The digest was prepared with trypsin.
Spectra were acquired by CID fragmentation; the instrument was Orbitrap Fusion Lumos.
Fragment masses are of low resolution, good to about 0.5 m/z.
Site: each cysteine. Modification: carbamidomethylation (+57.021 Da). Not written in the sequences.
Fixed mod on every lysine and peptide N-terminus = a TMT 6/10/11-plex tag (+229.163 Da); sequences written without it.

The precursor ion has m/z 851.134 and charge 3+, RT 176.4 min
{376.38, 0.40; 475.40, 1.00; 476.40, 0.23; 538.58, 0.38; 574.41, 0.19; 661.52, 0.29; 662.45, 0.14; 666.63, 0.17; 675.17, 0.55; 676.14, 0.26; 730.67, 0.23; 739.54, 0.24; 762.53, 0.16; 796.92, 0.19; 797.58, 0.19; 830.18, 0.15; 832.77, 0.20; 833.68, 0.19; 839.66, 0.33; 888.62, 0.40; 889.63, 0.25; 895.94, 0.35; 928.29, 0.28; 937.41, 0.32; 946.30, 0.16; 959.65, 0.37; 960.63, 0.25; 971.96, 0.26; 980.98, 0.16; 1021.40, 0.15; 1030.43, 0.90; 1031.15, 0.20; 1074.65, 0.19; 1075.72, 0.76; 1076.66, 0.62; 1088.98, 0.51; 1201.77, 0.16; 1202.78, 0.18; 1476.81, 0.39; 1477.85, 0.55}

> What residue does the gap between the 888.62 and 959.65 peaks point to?
The residue mass of alanine (A) is 71.04, which matches the gap of 71.03.

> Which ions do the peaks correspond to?
376.38 is y1; 475.40 is y2; 574.41 is y3; 661.52 is y4; 762.53 is y5; 1075.72 is y8; 538.58 is y8^2; 796.92 is y12^2; 832.77 is y13^2; 888.62 is b6; 959.65 is b7; 1201.77 is b9; 675.17 is b10^2; 1476.81 is b11; 895.94 is b14^2; 946.30 is b15^2; 1088.98 is b18^2; 476.40 is y2 iso1; 662.45 is y4 iso1; 889.63 is b6 iso1; 1076.66 is y8 iso1

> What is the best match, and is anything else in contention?
1) LIDFGIANQM(ox)QPDTTSVVK	almost certain

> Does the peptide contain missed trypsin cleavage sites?
No.

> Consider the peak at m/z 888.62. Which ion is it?
At m/z 888.62: b6, corresponding to the first 6 residues (LIDFGI), charge 1+.

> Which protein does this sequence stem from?
Dual specificity protein kinase TTK (TTK, P33981), residues 662 to 680.